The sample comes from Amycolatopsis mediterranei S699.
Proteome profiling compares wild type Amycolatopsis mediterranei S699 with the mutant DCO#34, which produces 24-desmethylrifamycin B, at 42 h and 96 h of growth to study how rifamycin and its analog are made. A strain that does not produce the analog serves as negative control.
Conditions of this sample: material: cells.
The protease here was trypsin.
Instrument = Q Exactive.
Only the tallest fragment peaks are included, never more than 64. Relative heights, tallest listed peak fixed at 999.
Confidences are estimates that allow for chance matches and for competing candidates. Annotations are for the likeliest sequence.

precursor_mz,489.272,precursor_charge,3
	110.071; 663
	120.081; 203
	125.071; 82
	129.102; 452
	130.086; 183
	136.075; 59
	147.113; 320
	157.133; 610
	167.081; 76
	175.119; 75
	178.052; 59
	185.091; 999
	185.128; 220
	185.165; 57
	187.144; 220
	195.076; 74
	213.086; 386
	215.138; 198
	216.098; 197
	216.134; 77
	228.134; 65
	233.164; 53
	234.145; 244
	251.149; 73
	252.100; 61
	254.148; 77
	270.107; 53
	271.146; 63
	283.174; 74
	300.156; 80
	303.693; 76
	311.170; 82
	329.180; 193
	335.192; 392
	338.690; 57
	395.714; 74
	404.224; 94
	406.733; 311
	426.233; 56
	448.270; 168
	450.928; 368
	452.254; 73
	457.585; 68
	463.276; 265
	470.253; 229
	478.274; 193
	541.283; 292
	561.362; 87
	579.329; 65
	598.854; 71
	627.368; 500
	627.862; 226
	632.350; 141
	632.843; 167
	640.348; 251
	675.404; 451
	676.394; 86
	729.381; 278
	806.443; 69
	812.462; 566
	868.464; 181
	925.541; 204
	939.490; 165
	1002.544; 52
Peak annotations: 147.113 y1, 234.145 y2, 335.192 y3, 448.270 y4, 561.362 y5, 675.404 y6, 812.462 y7, 406.733 y7++, 925.541 y8, 463.276 y8++, 598.854 y11++, 627.368 y12++, 450.928 y13+++, 213.086 b2, 270.107 b3, 129.102 y1-H2O, 130.086 y1-NH3, 216.134 y2-H2O, 195.076 b2-H2O, 252.100 b3-H2O, 185.091 a2, 187.144 internal TI-CO, 215.138 internal TI, 216.098 internal GGT, 228.134 internal NL, 251.149 internal IH, 329.180 internal GGTI, 426.233 internal PGGTI, 478.274 internal IIHN, 110.071 immonium H
Candidate peptides:
#1 DPGGTIIHNLITSK: 99%
Modifications: none
Theoretical neutral mass: 1464.7936 Da
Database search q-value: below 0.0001
Species: Amycolatopsis mediterranei
Observed mass: 1464.794 Da